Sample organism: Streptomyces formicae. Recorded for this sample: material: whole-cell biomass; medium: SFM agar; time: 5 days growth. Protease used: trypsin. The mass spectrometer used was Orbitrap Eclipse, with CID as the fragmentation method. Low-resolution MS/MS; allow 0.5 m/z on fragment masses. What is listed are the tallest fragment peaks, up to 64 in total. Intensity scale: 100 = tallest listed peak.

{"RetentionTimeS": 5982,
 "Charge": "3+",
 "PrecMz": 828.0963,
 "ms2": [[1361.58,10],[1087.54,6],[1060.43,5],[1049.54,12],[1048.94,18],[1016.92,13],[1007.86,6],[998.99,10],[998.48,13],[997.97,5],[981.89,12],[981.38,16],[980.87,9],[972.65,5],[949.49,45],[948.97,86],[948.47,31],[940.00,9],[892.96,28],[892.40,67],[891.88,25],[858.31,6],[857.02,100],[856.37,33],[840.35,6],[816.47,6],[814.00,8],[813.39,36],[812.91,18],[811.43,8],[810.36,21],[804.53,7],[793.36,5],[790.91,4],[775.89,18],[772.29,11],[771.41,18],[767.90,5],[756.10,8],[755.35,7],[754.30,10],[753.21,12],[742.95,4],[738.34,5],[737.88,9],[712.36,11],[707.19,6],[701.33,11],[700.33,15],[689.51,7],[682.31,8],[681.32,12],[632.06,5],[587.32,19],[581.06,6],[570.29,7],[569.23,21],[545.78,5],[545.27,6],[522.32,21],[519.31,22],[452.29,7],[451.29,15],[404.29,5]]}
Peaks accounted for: y1 451.29, y2 522.32, y7^2 545.27, y8^2 581.06, y10^2 712.36, y12^2 813.39, y13^2 856.37, y14^2 892.40, y15^2 948.97, y16^2 998.48, y17^2 1048.94, b6 587.32, b7 700.33, b8 771.41, b9 858.31, b11 1060.43, b19^2 981.38, b20^2 1016.92, b6-H2O 569.23, b9-H2O 840.35, b15-H2O^2 737.88, y15-NH3^2 or y15-H2O^2 940.00, b6-H2O isotope 570.29, b8 isotope 772.29
Proposed peptide: DAAETVLASDSFDAVLHFAAK(+304.21) 0.99
PTMs: a TMTpro tag on K21 | Formula: C105[13C]7H173N25[15N]2O36 | Calculated mass: 2481.2712 Da | Precursor mass error: -1.7 ppm | Explained intensity: 46% | Bond coverage: 11 of 20 | Protein's organism: Streptomyces formicae | Observed mass: 2481.267 Da | Residues the ladder does not order: D1-E4, D10-S11, F12-D13, V15-A19